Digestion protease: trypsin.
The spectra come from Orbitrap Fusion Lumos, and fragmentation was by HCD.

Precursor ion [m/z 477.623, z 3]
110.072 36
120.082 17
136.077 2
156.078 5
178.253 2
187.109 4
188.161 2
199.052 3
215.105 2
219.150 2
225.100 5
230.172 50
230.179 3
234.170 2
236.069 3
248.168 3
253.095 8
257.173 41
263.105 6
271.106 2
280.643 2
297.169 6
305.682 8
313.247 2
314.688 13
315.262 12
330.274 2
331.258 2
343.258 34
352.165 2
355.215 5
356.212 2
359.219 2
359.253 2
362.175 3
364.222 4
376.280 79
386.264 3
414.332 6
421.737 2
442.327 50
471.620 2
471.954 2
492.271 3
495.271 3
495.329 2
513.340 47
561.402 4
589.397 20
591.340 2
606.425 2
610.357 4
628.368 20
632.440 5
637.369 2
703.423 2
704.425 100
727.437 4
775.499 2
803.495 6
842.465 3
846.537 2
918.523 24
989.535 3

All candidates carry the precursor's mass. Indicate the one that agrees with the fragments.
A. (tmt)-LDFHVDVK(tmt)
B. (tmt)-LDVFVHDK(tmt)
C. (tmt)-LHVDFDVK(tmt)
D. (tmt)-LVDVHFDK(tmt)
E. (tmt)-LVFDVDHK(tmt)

Best fit: E
Matching the b and y ions to the spectrum gives 2 for A, 8 for B, 2 for C, 5 for D and 17 for E.

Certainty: 0.99
Identified fragments: b4 at 704.425, y1 at 376.280, b2 at 442.327, whole tag at 230.172, y2 at 513.340, y2++ at 257.173, immonium H at 110.072, b1 at 343.258, b6 at 918.523, b3 at 589.397, y3 at 628.368, immonium F at 120.082, y3++ at 314.688, a1 at 315.262, internal-DH at 253.095, y3-H2O++ at 305.682, a2 at 414.332, internal-FD at 263.105, b5 at 803.495, y4-H2O++ at 355.215, internal-DH-CO at 225.100, y4++ at 364.222, internal-DV-CO at 187.109, y3-H2O at 610.357, a3 at 561.402, y4 at 727.437, y5 at 842.465, y6 at 989.535, internal-VFD at 362.175, y6++ at 495.271, p-H2O+++ isotope at 471.954, y1-NH3 at 359.253, internal-DV at 215.105, internal-VDH at 352.165, a5 at 775.499, p-H2O+++ at 471.620, y2-H2O at 495.329, y5++ at 421.737